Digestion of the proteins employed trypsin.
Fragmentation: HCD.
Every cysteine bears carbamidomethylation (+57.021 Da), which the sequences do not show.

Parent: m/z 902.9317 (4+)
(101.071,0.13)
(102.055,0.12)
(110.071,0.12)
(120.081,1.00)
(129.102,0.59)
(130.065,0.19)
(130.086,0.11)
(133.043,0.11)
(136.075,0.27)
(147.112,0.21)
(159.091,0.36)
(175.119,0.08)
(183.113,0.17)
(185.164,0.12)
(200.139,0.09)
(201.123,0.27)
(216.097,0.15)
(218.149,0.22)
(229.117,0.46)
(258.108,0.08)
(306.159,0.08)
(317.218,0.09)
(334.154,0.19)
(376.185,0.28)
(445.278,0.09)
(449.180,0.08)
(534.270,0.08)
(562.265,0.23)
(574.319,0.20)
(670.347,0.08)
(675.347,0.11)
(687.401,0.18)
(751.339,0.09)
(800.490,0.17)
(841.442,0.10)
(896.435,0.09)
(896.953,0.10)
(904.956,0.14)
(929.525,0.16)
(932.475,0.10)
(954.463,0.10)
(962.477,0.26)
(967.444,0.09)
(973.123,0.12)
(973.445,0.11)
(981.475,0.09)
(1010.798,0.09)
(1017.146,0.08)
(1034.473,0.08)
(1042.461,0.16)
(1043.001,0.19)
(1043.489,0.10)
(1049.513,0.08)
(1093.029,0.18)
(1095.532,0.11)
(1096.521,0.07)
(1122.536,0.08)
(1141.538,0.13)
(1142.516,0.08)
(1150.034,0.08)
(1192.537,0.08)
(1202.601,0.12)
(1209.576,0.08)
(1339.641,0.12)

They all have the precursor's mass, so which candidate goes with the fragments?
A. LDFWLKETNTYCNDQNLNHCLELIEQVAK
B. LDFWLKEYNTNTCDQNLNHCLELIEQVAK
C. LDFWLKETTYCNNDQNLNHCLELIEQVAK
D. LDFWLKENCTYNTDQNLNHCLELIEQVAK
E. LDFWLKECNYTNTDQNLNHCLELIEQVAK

Option B, LDFWLKEYNTNTCDQNLNHCLELIEQVAK. Matched b and y ions by option: 16 for A, 20 for B, 16 for C, 16 for D and 16 for E.

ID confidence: 0.99
Peak assignments:
Imm-F	120.081
y1-H2O+	129.102
b2+	229.117
Imm-W	159.091
b3+	376.185
a2+	201.123
Imm-Y	136.075
y16++	962.477
b4+	562.265
y2+	218.149
y1+	147.112
y5+	574.319
internal FW	334.154
y18++	1093.029
y6+	687.401
y7+	800.490
y8+	929.525
internal NT	216.097
y15++	904.956
y19-NH3++	1141.538
Imm-Q	101.071
Imm-H	110.071
Imm-E	102.055
b8+	1095.532
b5+	675.347
Imm-C(cam)	133.043
y1-NH3+	130.086
b7+	932.475
y4+	445.278
y3+	317.218
y2-H2O+	200.139
internal FW-CO	306.159
y19++	1150.034
b9+	1209.576
a4+	534.270
internal EQ	258.108
y11++	670.347
internal DFW	449.180